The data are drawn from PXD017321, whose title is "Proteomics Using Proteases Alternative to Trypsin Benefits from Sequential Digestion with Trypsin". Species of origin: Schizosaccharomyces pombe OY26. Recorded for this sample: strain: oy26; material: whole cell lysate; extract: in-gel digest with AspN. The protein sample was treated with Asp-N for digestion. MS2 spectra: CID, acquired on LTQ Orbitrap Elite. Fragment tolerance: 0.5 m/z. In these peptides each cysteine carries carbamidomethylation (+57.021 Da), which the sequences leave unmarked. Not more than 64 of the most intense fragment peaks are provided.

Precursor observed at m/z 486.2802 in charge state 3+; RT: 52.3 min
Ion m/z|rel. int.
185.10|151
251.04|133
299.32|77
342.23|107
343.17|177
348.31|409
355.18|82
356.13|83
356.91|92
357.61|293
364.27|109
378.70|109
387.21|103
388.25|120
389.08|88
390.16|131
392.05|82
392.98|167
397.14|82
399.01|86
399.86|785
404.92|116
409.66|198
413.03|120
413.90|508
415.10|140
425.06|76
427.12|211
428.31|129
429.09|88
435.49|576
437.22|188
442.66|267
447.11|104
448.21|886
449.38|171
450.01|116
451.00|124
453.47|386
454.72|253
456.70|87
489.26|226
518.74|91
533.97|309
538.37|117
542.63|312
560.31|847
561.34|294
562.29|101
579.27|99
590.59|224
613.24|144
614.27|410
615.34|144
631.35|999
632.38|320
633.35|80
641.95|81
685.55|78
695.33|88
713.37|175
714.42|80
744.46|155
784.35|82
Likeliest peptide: DDRVKVIAATNRV, probability 99%
PTMs: none | Formula: C61H109N21O20 | Theoretical neutral mass: 1455.8158 Da | Error: +2.1 ppm | Taxon: Schizosaccharomyces pombe | Measured neutral mass: 1455.819 Da | Residues the ladder does not order: D2-R3, V4-K5, N11-V13
Fragment ions: 348.31 (b6-H2O++), 387.21 (b3+), 388.25 (y3+), 413.90 (b7++), 448.21 (y12+++), 489.26 (y4+), 560.31 (y5+), 561.34 (y5+ isotope), 614.27 (b5+), 615.34 (b5+ isotope), 631.35 (y6+), 632.38 (y6+ isotope), 695.33 (b6-H2O+), 713.37 (b6+), 714.42 (b6+ isotope), 744.46 (y7+)